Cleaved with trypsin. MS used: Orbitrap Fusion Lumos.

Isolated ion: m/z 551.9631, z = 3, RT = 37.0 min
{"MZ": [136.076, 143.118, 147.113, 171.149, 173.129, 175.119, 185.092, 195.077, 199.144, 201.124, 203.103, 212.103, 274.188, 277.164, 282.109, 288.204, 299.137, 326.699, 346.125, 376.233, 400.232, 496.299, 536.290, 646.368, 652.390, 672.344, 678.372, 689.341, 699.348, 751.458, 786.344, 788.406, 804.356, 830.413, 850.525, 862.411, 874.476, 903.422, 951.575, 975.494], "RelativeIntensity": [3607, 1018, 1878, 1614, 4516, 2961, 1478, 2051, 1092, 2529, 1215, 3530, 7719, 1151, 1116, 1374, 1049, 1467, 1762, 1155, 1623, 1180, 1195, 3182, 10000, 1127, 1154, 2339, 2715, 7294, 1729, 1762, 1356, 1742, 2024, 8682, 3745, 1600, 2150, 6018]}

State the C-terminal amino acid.
Arginine [R].

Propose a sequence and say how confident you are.
* NPSPSGYTVVVGAHIR (98%)

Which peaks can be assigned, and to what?
652.390 [y6] | 751.458 [y7] | 173.129 [int. TV-CO] | 136.076 [Y immonium] | 212.103 [b2] | 175.119 [y1] | 201.124 [int. TV] | 951.575 [y9] | 195.077 [b2-NH3] | 850.525 [y8] | 786.344 [b8-H2O] | 171.149 [int. VV-CO] | 903.422 [b9] | 185.092 [int. PS] | 326.699 [y6²⁺] | 288.204 [y2] | 804.356 [b8] | 536.290 [y5-NH3] | 496.299 [y4] | 376.233 [y7²⁺] | 678.372 [y13²⁺] | 277.164 [y5²⁺] | 282.109 [b3-NH3] | 199.144 [int. VV] | 299.137 [b3]

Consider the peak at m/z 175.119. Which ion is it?
The peak at m/z 175.119 is assigned to y1, which represents the last residue (R), charge 1+.